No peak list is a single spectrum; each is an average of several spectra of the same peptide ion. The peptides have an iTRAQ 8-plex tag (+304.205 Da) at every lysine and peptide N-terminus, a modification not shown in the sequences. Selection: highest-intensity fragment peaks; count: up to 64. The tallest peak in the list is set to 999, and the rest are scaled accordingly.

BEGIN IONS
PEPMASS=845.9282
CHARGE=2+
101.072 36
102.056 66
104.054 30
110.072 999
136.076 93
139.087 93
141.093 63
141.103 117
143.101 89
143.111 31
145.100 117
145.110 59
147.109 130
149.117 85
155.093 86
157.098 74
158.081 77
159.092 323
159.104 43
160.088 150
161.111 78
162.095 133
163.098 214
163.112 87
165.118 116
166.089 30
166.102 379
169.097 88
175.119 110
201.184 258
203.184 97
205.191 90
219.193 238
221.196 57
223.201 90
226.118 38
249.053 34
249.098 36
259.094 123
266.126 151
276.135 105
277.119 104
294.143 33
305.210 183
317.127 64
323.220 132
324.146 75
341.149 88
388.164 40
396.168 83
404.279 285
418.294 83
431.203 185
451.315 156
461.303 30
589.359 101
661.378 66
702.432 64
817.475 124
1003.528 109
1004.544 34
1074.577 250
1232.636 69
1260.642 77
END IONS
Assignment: VGQIDGEAWHQF (high, 99%)
Chemical formula: C70[13C]7H111N20[15N]O22
Bonds covered: 10 of 11
Protein's organism: Escherichia coli
Ions assigned: 101.072 (immonium Q) | 102.056 (immonium E) | 110.072 (immonium H) | 159.092 (immonium W) | 166.089 (y1) | 276.135 (y2-H2O) | 277.119 (y2-NH3) | 294.143 (y2) | 305.210 (intact tag) | 404.279 (b1) | 431.203 (y3) | 461.303 (b2) | 589.359 (b3) | 702.432 (b4) | 817.475 (b5) | 1003.528 (b7) | 1004.544 (b7 isotope) | 1074.577 (b8) | 1232.636 (a9) | 1260.642 (b9)

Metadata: Organism of origin: Escherichia coli. The spectra were recorded with HCD fragmentation.